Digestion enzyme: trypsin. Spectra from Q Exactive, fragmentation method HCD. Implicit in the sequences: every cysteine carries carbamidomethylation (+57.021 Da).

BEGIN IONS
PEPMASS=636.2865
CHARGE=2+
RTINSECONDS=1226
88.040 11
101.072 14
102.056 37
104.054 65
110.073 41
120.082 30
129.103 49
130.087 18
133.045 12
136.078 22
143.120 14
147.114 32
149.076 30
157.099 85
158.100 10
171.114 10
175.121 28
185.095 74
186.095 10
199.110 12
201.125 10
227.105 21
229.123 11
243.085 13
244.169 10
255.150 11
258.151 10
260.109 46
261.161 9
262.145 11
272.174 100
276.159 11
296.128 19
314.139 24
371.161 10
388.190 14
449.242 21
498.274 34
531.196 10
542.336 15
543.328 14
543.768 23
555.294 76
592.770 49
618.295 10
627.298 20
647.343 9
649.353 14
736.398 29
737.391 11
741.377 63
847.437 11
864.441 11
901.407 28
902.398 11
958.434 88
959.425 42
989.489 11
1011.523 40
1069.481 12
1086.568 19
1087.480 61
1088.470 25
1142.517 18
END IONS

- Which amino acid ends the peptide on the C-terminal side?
  Residue: arginine (R).

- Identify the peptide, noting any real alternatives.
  {"SPEGCWGPEPR": "very high"}

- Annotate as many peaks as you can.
  102.06 -> immonium E, 133.05 -> immonium C(cam), 157.10 -> a2, 158.10 -> a2 iso1, 175.12 -> y1, 185.10 -> b2, 199.11 -> internal-PE-CO, 227.11 -> internal-PE, 255.15 -> y2-NH3, 272.17 -> y2, 296.13 -> b3-H2O, 314.14 -> b3, 371.16 -> b4, 498.27 -> y4, 531.20 -> b5, 555.29 -> y5, 592.77 -> y10++, 741.38 -> y6, 901.41 -> y7, 958.43 -> y8, 1087.48 -> y9